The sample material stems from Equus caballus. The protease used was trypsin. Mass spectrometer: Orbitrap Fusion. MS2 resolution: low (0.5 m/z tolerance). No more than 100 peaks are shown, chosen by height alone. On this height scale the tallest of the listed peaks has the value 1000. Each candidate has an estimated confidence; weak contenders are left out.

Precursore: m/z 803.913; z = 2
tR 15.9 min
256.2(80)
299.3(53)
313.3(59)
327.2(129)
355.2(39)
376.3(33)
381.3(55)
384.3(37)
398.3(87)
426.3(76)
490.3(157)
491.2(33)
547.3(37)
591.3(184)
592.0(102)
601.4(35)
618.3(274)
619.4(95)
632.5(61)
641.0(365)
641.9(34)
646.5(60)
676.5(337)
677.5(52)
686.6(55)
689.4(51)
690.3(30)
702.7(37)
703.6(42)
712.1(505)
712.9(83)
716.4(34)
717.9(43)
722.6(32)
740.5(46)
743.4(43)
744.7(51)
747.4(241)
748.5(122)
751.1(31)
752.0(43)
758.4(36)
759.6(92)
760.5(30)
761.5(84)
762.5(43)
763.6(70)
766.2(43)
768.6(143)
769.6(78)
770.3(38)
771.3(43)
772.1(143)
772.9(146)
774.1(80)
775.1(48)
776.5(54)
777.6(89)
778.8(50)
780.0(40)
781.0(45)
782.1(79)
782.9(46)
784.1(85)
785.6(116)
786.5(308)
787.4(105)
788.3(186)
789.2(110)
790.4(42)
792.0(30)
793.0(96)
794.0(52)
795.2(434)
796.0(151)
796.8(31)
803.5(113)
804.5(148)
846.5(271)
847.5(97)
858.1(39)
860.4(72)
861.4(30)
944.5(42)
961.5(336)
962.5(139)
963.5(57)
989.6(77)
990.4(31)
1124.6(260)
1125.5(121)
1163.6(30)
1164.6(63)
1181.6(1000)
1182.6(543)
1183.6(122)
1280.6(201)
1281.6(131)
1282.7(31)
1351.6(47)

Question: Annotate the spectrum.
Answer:
y3 376.3
y4 490.3
y5 618.3
y6 747.4
y7 846.5
y8 961.5
y9 1124.6
y10 1181.6
y10++ 591.3
y11 1280.6
y11++ 641.0
y12 1351.6
y12++ 676.5
y13++ 712.1
y14++ 768.6
b3 256.2
b4 327.2
b5 426.3
b7 646.5
b8 761.5
b10 989.6
y8-NH3 944.5
y10-H2O 1163.6
y10-NH3 1164.6
y14-H2O++ 759.6
b8-H2O 743.4
a4 299.3
a5 398.3
prec-H2O++ 795.2
y4 isotope 491.2
y5 isotope 619.4
y6 isotope 748.5
b8 isotope 762.5
y7 isotope 847.5
y8 isotope 962.5
b10 isotope 990.4
y9 isotope 1125.5
y10 isotope 1182.6
y11 isotope 1281.6

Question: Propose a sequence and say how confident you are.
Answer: ALAAVGYDVEKNNSR [secure]